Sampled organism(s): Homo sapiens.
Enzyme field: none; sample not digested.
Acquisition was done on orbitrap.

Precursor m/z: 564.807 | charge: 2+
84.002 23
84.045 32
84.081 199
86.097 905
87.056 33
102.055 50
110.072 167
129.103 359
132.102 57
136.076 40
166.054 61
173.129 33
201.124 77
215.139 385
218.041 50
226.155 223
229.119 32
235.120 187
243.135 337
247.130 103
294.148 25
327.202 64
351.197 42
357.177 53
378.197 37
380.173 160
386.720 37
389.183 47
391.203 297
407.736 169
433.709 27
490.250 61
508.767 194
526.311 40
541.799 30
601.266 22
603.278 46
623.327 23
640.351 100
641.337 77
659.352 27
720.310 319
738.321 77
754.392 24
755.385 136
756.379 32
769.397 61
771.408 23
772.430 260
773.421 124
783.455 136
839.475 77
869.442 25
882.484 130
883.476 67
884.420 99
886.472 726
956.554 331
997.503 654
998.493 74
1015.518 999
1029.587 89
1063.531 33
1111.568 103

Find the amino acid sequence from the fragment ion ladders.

Charge 2+ and m/z 564.807 put the neutral mass of the precursor at 1127.599 Da.

Reading the y ions from the C-terminus, with water plus a proton (19.018) as the start:
y1 132.102: +113.084 = L/I
y2 247.130: +115.028 = D
y? 772.430: +525.300 = an unassigned stretch
y? 886.472: +114.042 = N
y? 1015.518: +129.046 = E
Delta (MH+ - last y): 113.09 = L/I

In the b series, reading runs from the N-terminus and begins at a proton (1.007):
b2 243.135: +242.128 = a gap that may be E + L/I, or K + N (this step gives no order)
b3 357.177: +114.042 = N
b? 754.392: +397.215 = an unassigned stretch
b? 882.484: +128.092 = K
b? 997.503: +115.019 = D
From the last b ion up to MH+ less water: 113.09 = L/I

Combined: LEN(397.215 Da)KDL. These steps give only the mass of each gap. Leu and Ile weigh the same, so both are written L.

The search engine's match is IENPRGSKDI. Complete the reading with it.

The gap of 397.215 is PRGS, calculated 397.207.
Its calculated mass is 1127.593 Da, and the precursor gives 1127.599.

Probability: 0.99
Ions assigned: y1 +I 132.102; y2 +D 247.130; y7 772.430; y7++ 386.720; y8 +N 886.472; y9 +E 1015.518; b2 +IE 243.135; b3 +N 357.177; b7 754.392; b8 +K 882.484; b9 +D 997.503; y2-H2O 229.119; y8-NH3 869.442; y9-NH3 998.493; b9-H2O++ 490.250; a2 215.139; internal PRGSK 526.311; internal PRGSKD 641.337; imm(E-H2O) 84.045; imm(K-NH3) 84.081; imm(L/I) 86.097; imm(N) 87.056; imm(E) 102.055